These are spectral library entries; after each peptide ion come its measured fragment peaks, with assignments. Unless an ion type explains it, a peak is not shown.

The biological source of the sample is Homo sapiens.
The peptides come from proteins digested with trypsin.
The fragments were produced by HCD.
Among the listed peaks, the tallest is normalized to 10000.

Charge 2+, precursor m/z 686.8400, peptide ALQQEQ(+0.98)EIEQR
157.109, 1215 (y1-H2O); 157.134, 5474 (a2); 175.119, 2144 (y1); 185.129, 2211 (b2); 303.177, 1525 (y2)
329.168, 1837 (y5-NH3(2+)); 432.223, 2573 (y3); 585.771, 10000 (y9-H2O(2+)); 674.348, 2847 (y5); 803.387, 6411 (y6)
914.433, 1837 (y7-H2O); 932.432, 6909 (y7); 1043.462, 2429 (y8-NH3); 1060.484, 8936 (y8); 1188.543, 2483 (y9)
Conf.: almost certain, 99%

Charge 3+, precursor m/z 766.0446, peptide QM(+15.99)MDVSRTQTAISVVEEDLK
101.071, 844 (a1); 129.103, 2679 (y1-H2O); 130.086, 1654 (y1-NH3); 147.113, 3311 (y1); 201.124, 800 (internal IS)
259.074, 5644 (b2-NH3); 260.197, 5138 (y2); 276.101, 830 (b2); 375.222, 1420 (y3); 504.264, 1327 (y4)
505.142, 2786 (b4-NH3); 588.759, 828 (b10-H2O(2+)); 589.255, 2563 (b10-NH3(2+)); 624.281, 808 (b11-H2O(2+)); 633.306, 2791 (y5)
724.338, 885 (b13-H2O(2+)); 732.379, 5210 (y6); 760.040, 10000 (parent-H2O(3+)); 831.443, 2504 (y7); 838.444, 1970 (y15(2+))
838.945, 2504 (y15(2+)+i); 887.984, 1227 (y16(2+)); 918.479, 9928 (y8); 948.394, 896 (b8-NH3); 1009.951, 1912 (b18-H2O(2+))
1011.002, 5398 (y18(2+)); 1031.562, 2737 (y9); 1248.521, 1941 (b11-NH3)
Conf.: almost certain, 99%

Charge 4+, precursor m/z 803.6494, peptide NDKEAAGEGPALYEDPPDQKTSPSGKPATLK
129.102, 1219 (y1-H2O); 136.076, 1331 (imm. Y); 147.113, 641 (y1); 226.118, 811 (internal GPA); 265.118, 479 (internal YE-CO)
284.124, 626 (internal EGP); 293.113, 537 (internal YE); 310.139, 689 (internal DPP); 361.244, 461 (y3); 408.139, 472 (internal YED)
485.217, 526 (b10(2+)); 529.334, 2209 (y5); 551.305, 978 (y16(3+)); 551.639, 1111 (y16(3+)+i); 566.290, 853 (internal PPDQK)
629.287, 743 (b6); 777.924, 652 (y15(2+)); 815.352, 671 (b8); 817.450, 651 (y16-H2O(2+)); 817.945, 1013 (y16-NH3(2+))
826.454, 10000 (y16(2+)); 872.374, 1702 (b9); 883.973, 495 (y17(2+)); 898.534, 1248 (y9); 985.572, 486 (y10)
1030.023, 746 (y19(2+)); 1040.466, 1633 (b11); 1086.622, 917 (y11); 1153.549, 748 (b12)
Conf.: almost certain, 99%